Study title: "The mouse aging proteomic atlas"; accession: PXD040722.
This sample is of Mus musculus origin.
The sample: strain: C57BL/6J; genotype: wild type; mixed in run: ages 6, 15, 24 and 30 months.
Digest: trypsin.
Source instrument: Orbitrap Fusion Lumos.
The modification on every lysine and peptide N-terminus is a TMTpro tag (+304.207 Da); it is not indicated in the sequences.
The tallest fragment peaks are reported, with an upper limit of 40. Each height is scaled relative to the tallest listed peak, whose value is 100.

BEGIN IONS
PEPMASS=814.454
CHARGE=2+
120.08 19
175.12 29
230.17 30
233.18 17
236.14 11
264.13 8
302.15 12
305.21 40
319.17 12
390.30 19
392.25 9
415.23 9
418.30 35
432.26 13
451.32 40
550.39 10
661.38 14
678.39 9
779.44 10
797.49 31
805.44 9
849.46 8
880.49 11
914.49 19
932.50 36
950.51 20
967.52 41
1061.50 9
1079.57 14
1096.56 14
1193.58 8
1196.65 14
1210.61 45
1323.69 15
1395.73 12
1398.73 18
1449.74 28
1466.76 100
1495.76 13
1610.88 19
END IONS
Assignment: LNESTTFVLGSR (confidence 0.99)
Monoisotopic mass: 1626.8902 Da | Source protein: Deoxynucleotidyltransferase terminal-interacting protein 1 (Dnttip1, Q99LB0) | Residues: 206-217 | Organism: Mus musculus
Matched peaks: 120.08 (F immonium), 175.12 (y1), 302.15 (y3-NH3), 305.21 (tag ion), 319.17 (y3), 390.30 (a1), 415.23 (y4-NH3), 418.30 (b1), 432.26 (y4), 661.38 (b3), 678.39 (y6), 779.44 (y7), 805.44 (precursor-H2O++), 849.46 (b5), 880.49 (y8), 932.50 (b6-H2O), 950.51 (b6), 967.52 (y9), 1079.57 (b7-H2O), 1096.56 (y10), 1193.58 (y11-NH3), 1196.65 (b8), 1210.61 (y11)